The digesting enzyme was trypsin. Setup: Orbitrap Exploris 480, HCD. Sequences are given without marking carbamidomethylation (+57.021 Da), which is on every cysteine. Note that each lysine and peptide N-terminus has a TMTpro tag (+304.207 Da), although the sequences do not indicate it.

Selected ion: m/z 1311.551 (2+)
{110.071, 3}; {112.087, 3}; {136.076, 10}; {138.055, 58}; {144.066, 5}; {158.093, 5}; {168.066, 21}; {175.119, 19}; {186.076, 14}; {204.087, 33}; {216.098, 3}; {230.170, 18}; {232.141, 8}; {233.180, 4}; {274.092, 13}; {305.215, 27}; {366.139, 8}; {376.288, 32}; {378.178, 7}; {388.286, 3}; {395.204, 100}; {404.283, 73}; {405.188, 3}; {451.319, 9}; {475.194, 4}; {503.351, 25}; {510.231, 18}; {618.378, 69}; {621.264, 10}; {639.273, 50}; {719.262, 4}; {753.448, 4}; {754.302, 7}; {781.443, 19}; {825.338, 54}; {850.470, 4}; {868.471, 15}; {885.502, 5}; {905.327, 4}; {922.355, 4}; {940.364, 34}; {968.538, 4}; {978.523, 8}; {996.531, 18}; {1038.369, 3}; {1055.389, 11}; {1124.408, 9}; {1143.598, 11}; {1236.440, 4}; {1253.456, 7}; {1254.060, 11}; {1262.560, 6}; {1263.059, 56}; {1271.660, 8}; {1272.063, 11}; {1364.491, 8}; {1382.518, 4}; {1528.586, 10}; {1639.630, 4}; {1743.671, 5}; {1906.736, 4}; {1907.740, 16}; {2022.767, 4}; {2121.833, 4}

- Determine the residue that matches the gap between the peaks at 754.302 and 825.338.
  The residue matching the gap of 71.036 is alanine (A), residue mass 71.037.

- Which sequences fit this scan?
  VVDYSQFQES[+79.9663]DDADEDYGR (99%)

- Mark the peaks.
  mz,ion
395.204,y3+
404.283,b1+
618.378,b3+
825.338,y7+
639.273,y5+
940.364,y8+
376.288,a1+
305.215,tag ion
503.351,b2+
781.443,b4+
175.119,y1+
996.531,b6+
510.231,y4+
868.471,b5+
1055.389,y9+
1143.598,b7+
621.264,y5-H2O+
136.076,Imm-Y
1528.586,y13-H3PO4+
1124.408,y10-H3PO4+
978.523,b6-H2O+
232.141,y2+
1271.660,b8+
378.178,y3-NH3+
1253.456,y11-H3PO4+
754.302,y6+
1262.560,precursor-H3PO4++
158.093,y1-NH3+
1743.671,y15-H3PO4+
968.538,a6+
753.448,a4+
1906.736,y16-H3PO4+
922.355,y8-H2O+
850.470,b5-H2O+
1038.369,y9-NH3+
216.098,int SQ
112.087,Imm-R-NH3

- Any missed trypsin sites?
  It has none.

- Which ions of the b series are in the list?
  b1, b2, b3, b4, b5, b6, b7 and b8.

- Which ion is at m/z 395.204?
  Peak at m/z 395.204, assigned y3+: the last 3 residues (YGR), charge 1+.

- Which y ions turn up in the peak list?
  y1, y2, y3, y4, y5, y6, y7, y8 and y9.